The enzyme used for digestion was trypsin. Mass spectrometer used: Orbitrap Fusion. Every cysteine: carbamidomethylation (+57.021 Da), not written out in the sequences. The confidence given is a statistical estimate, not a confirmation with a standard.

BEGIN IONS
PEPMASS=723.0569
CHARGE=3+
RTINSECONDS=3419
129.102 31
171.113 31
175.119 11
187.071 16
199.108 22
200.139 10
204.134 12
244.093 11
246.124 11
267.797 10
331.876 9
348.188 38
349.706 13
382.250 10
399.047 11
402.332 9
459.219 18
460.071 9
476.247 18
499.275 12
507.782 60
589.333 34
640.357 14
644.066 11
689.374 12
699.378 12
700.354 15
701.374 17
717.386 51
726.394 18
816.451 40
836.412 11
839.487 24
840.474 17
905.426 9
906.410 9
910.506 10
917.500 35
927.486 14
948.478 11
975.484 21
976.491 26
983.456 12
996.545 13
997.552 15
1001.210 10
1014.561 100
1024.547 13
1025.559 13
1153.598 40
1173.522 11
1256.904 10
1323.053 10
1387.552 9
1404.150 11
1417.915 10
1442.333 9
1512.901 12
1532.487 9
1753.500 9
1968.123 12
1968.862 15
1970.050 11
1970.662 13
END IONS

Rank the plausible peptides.
AKGPVCLLAGGEPTVQLQGSGK 0.99

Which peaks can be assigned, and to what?
129.102 -> y1-H2O; 171.113 -> int(PT-CO); 187.071 -> int(GE); 199.108 -> int(PT); 200.139 -> b2; 204.134 -> y2; 244.093 -> int(GGE); 348.188 -> y4; 459.219 -> y5-NH3; 476.247 -> y5; 499.275 -> y10-NH3++; 507.782 -> y10++; 589.333 -> y6; 699.378 -> y7-H2O; 700.354 -> y7-NH3; 717.386 -> y7; 726.394 -> b7; 816.451 -> y8; 839.487 -> b8; 910.506 -> b9; 917.500 -> y9; 996.545 -> y10-H2O; 997.552 -> y10-H2O iso1; 1014.561 -> y10; 1024.547 -> b11; 1025.559 -> b11 iso1; 1153.598 -> b12

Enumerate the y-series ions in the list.
y2, y4, y5, y6, y7, y8, y9 and y10.

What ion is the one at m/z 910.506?
The ion b9 gives the peak at m/z 910.506; it corresponds to the first 9 residues (AKGPVCLLA), charge 1+.